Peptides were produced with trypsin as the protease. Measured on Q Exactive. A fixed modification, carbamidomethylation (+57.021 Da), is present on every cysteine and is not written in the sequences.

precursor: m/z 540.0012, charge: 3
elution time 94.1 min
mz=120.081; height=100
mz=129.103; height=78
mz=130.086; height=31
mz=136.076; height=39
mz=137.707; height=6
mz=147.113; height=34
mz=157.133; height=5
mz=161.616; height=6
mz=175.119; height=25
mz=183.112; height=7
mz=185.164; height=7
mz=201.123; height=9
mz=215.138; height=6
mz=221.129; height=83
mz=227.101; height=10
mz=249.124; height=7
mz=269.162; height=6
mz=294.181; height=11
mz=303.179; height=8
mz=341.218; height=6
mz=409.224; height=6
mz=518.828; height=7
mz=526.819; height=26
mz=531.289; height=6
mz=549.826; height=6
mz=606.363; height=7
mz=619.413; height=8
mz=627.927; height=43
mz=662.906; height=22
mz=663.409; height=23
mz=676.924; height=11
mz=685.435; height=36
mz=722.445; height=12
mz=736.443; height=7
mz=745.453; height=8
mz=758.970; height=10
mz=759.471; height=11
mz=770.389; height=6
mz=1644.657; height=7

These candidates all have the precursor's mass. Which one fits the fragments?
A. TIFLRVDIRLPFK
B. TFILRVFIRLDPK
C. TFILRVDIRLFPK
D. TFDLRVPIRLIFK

Answer: D

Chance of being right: 99%
Peak labels: {"immonium F": 120.081, "y1-H2O": 129.103, "y1-NH3": 130.086, "y1": 147.113, "a2": 221.129, "b2": 249.124, "y2": 294.181, "b9²⁺": 549.826, "b10²⁺": 606.363, "y10-NH3²⁺": 619.413, "y10²⁺": 627.927, "b11²⁺": 662.906, "b11²⁺ 13C": 663.409, "y11-NH3²⁺": 676.924, "y11²⁺": 685.435, "b12²⁺": 736.443, "y12²⁺": 758.970, "y12²⁺ 13C": 759.471}